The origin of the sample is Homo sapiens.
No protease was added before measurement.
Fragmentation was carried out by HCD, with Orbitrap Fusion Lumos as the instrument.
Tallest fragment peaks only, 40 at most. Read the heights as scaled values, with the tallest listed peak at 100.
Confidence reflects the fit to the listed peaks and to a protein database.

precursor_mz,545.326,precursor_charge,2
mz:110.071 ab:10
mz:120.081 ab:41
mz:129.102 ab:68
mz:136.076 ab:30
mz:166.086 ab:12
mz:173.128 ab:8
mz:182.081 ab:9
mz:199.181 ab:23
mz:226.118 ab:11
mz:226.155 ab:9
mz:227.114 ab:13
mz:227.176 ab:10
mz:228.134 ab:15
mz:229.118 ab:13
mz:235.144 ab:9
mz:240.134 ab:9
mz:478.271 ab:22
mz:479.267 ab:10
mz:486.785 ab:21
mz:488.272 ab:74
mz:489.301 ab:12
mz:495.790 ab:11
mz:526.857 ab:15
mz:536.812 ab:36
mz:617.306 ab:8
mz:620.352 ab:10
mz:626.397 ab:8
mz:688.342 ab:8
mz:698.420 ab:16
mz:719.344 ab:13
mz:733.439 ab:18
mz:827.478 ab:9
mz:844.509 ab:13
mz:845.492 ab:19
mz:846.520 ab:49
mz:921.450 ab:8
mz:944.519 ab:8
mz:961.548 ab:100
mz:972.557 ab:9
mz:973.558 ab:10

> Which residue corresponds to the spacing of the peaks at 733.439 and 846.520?
The observed gap, 113.081, agrees with the residue mass of leucine or isoleucine (L/I), 113.084.

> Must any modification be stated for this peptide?
No reportable modification.

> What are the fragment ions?
620.352,y5
733.439,y6 +L
846.520,y7 +L
961.548,y8 +D
626.397,b5
844.509,b7 +FA
972.557,b8 +Q
486.785,b8^2+
228.134,y2-H2O
229.118,y2-NH3
944.519,y8-NH3
226.118,b2-H2O
827.478,b7-NH3
478.271,b8-NH3^2+
536.812,precursor-NH3^2+
199.181,internal LL-CO
227.176,internal LL
120.081,immonium F
973.558,b8 13C

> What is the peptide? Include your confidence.
KDLLRFAQV (very high)